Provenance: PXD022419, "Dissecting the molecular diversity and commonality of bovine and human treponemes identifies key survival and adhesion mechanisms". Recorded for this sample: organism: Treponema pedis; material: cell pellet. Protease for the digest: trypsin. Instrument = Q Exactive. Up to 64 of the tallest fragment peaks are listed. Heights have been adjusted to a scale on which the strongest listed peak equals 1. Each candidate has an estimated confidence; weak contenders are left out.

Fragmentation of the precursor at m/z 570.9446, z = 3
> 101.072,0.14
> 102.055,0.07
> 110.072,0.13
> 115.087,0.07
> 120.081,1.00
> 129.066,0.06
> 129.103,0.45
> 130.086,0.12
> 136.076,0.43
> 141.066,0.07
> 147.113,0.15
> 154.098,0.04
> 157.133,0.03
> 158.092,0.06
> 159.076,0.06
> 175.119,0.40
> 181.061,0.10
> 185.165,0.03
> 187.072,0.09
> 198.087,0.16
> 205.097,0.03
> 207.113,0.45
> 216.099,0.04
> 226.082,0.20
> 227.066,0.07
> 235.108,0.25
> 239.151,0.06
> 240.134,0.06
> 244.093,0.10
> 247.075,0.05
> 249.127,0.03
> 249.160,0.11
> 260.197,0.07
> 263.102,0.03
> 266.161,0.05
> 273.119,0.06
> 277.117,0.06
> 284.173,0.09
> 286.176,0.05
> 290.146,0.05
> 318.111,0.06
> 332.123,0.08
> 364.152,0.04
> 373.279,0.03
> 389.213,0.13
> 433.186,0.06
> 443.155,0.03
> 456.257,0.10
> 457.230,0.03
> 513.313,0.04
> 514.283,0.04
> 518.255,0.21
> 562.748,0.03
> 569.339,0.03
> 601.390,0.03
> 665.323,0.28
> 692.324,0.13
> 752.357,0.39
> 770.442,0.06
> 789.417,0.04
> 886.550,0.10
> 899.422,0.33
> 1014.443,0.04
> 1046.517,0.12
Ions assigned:
ion	m/z
y1	147.113
y2	284.173
y4	456.257
y5	569.339
y7	789.417
y10	1046.517
b2	187.072
b3	318.111
y1-H2O	129.103
y1-NH3	130.086
y2-H2O	266.161
a2	159.076
immonium E	102.055
immonium H	110.072
immonium Y	136.076
Peptide matches:
  ADMAYIGAEGYITAHK	confident
Modifications: none
Chemical formula: C76H115N19O24S
Monoisotopic mass: 1709.8083 Da
Bond coverage: 8 of 15
Protein: Lipoprotein (TPE_1955, S6A8U3)
Neutral mass: 1709.812 Da
Order not shown by the fragments: A1-D2, A4-I6, G7-E9, G10-Y11, T13-A14
Probable second peptide in the scan: QDFSFEVDR (2+), giving y1 175.119, b2 244.093, y2 290.146, y3 389.213, y4 518.255, y5 665.323, y6 752.357, y7 899.422